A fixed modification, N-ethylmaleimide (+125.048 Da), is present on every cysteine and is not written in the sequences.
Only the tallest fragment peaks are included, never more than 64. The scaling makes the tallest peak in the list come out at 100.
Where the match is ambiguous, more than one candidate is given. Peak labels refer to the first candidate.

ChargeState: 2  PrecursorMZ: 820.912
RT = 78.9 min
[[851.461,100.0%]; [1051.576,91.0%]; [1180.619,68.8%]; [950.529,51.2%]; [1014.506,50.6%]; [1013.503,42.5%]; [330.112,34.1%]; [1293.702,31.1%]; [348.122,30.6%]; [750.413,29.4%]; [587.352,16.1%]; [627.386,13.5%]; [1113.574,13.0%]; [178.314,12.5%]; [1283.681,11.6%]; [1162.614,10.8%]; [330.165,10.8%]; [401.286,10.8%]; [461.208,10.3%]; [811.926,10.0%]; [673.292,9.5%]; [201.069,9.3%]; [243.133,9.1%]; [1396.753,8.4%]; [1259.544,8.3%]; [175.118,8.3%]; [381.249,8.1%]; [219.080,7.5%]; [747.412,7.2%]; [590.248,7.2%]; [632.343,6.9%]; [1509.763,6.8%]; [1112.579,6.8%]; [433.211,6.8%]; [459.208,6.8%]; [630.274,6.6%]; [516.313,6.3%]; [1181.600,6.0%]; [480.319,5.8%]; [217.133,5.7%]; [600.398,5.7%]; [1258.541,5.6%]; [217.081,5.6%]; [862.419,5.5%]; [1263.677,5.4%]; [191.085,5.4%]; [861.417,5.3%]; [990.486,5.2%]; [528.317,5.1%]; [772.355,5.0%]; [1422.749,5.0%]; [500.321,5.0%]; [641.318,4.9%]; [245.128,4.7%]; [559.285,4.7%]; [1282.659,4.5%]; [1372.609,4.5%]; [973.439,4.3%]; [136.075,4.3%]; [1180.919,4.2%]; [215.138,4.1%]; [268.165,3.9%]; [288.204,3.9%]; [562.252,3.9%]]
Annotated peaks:
m/z 175.118: y1
m/z 288.204: y2
m/z 401.286: y3
m/z 516.313: y4
m/z 587.352: y5
m/z 750.413: y6
m/z 851.461: y7
m/z 950.529: y8
m/z 1051.576: y9
m/z 1180.619: y10
m/z 1293.702: y11
m/z 1422.749: y12
m/z 219.080: b2
m/z 348.122: b3
m/z 461.208: b4
m/z 590.248: b5
m/z 1162.614: y10-H2O
m/z 201.069: b2-H2O
m/z 330.112: b3-H2O
m/z 673.292: b6-H2O
m/z 772.355: b7-H2O
m/z 191.085: a2
m/z 433.211: a4
m/z 562.252: a5
m/z 215.138: int. EL-CO
m/z 217.081: int. SE
m/z 243.133: int. EL
m/z 330.165: int. SEL
m/z 459.208: int. SELE
m/z 136.075: Y immonium
Peptide candidates:
1. MSELETVTYADILR, 99%
Mods: none
Chemical formula: C71H117N17O25S
Explained intensity: 66%
Backbone bonds with an ion: 12 of 13
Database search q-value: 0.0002
Order taken from the database: M1-S2

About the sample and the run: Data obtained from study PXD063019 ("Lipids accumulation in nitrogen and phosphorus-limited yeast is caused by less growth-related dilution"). Species listed for the study: Yarrowia lipolytica and Rhodotorula toruloides. Recorded for this sample: strain: IFO0880; material: cells; method: label-free data-dependent acquisition, Orbitrap Fusion Lumos. Peptides were produced with trypsin as the protease. The peptide ions were fragmented by HCD.